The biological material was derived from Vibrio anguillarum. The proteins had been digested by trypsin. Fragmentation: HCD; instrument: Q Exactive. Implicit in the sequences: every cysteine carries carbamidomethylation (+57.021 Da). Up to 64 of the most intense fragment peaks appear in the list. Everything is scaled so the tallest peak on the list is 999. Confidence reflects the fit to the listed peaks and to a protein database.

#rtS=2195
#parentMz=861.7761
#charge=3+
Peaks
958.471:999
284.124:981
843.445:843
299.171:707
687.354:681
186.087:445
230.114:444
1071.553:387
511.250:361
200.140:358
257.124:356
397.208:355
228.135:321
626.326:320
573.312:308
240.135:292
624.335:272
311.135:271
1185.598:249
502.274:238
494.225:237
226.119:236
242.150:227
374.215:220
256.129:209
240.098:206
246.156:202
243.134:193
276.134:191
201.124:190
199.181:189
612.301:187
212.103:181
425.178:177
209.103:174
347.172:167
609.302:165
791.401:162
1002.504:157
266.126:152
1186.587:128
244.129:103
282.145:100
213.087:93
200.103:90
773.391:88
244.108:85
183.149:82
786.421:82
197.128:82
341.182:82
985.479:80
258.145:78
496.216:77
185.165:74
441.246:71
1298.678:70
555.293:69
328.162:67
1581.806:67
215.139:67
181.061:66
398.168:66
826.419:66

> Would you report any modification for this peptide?
No reportable modification.

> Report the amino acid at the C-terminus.
R, that is, arginine.

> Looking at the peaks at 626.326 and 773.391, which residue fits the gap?
Gap: 147.065 | Match: phenylalanine (F) | Residue mass: 147.068

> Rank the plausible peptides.
1. NAIQQAFQTPGELNIDGVNAQQAR (fairly confident, 90%)

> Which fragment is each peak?
  246.16 y2
  374.22 y3
  502.27 y4
  573.31 y5
  687.35 y6
  786.42 y7
  843.45 y8
  958.47 y9
  1071.55 y10
  1185.60 y11
  1298.68 y12
  1581.81 y15
  791.40 y15++
  186.09 b2
  299.17 b3
  555.29 b5
  626.33 b6
  773.39 b7
  1002.50 b9
  826.42 y8-NH3
  282.15 b3-NH3
  609.30 b6-NH3
  985.48 b9-NH3
  200.10 int. QA
  200.14 int. LN-CO
  212.10 int. QT-H2O
  215.14 int. EL-CO
  228.14 int. LN
  230.11 int. QT
  242.15 int. IQ
  243.13 int. EL
  256.13 int. TPG
  257.12 int. QQ
  276.13 int. FQ
  284.12 int. PGE
  328.16 int. QQA
  347.17 int. QAF
  397.21 int. PGEL
  441.25 int. AIQQ
  511.25 int. PGELN
  624.34 int. PGELNI